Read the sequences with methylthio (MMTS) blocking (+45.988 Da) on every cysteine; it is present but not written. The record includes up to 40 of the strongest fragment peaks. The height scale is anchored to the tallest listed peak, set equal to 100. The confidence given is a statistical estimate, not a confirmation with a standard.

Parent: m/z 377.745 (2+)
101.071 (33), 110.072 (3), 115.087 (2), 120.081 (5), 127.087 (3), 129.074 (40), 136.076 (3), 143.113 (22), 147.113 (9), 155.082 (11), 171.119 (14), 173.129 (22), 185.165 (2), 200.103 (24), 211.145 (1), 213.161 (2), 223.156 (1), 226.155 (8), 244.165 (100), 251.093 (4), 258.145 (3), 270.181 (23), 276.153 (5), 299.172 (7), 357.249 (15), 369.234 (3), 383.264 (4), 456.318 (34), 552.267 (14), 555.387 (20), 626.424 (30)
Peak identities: 147.11 (y1) | 244.17 (y2) | 357.25 (y3) | 456.32 (y4) | 555.39 (y5) | 626.42 (y6) | 200.10 (b3) | 299.17 (b4) | 226.16 (y2-H2O) | 101.07 (a2) | 369.23 (precursor-NH3++) | 185.17 (internal-VI-CO) | 211.15 (internal-IP) | 213.16 (internal-VI) | 270.18 (internal-AVV) | 383.26 (internal-AVVI)
Candidate: GAAVVIPK
Probability: 99%
Modified residues: none | Backbone bonds with an ion: 6 of 7 | Measured neutral mass: 753.475 Da

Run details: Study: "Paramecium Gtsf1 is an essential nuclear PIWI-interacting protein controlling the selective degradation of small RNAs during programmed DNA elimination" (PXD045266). The sample originates from Paramecium triaurelia. Conditions of this sample: strain: 51; material: whole cells; time: about 1.5 h before onset of autogamy; extract: anti-FLAG immunoprecipitation. Digestion: trypsin. The mass spectrometer used for acquisition was LTQ Orbitrap Elite.